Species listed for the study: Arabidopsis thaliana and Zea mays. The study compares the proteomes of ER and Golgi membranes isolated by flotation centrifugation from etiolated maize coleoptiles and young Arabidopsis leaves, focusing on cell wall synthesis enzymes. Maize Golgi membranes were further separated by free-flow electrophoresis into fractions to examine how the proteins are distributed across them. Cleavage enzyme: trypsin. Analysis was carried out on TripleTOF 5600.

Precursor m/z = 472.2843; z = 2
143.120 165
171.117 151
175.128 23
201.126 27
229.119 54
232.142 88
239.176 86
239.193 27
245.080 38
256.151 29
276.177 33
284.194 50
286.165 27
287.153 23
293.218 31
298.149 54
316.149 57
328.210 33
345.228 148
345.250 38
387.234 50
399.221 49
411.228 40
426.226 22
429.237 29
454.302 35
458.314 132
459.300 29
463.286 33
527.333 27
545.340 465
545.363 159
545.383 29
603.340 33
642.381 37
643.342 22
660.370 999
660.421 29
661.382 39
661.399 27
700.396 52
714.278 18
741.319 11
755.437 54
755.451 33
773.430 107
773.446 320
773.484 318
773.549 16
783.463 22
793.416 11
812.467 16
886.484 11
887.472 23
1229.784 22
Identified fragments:
ion	m/z
a(2)	143.12
b(2)	171.12
int. SL	201.13
int. LD	229.12
y(2)	232.14
b(3)	284.19
int. LDS	316.15
y(3)-NH3	328.21
y(3)	345.23
y(7)++	387.23
b(4)	399.22
int. LLDS	429.24
y(4)	458.31
precursor-H2O++	463.29
y(5)-H2O	527.33
y(5)	545.34
y(6)-H2O	642.38
y(6)-NH3	643.34
y(6)	660.37
y(6) isotope	661.38
y(7)-H2O	755.44
y(7)	773.45
Peptide call: GLLDSLLGR [99%]
PTMs: none
Precursor mass error: +4.5 ppm
Matched intensity: 67%
Backbone bonds with an ion: 6 of 8
Order not shown by the fragments: G1-L2, G8-R9